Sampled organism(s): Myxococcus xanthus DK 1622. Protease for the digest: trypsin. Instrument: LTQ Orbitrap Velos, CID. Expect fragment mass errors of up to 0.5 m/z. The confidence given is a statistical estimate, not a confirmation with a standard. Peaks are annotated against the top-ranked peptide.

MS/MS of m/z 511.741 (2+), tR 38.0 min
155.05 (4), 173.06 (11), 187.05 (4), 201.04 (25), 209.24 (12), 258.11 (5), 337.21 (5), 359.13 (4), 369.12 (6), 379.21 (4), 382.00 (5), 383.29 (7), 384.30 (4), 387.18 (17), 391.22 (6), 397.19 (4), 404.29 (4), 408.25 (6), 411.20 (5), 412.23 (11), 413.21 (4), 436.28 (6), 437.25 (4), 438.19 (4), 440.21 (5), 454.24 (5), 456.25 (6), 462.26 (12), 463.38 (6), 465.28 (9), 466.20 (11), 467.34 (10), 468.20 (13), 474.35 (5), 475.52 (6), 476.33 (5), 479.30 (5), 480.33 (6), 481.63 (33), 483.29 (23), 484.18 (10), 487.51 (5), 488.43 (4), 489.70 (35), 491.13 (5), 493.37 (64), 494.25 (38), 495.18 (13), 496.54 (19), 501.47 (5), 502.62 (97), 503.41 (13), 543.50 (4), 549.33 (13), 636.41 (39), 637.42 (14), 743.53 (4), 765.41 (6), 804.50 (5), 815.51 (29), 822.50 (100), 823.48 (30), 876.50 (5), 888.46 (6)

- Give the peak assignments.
  462.26 (y4), 549.33 (y5 +S), 636.41 (y6 +S), 765.41 (y7 +E), 383.29 (y7²⁺), 822.50 (y8 +G), 201.04 (b2 +AE), 258.11 (b3 +G), 387.18 (b4 +E), 474.35 (b5 +S), 876.50 (b9), 804.50 (y8-H2O), 369.12 (b4-H2O), 456.25 (b5-H2O), 173.06 (a2), 359.13 (a4), 502.62 (prec-H2O²⁺), 637.42 (y6 iso1), 823.48 (y8 iso1)

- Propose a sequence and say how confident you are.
  AEGESSPAFK - confident, 99%

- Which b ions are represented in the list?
  b2, b3, b4, b5 and b9.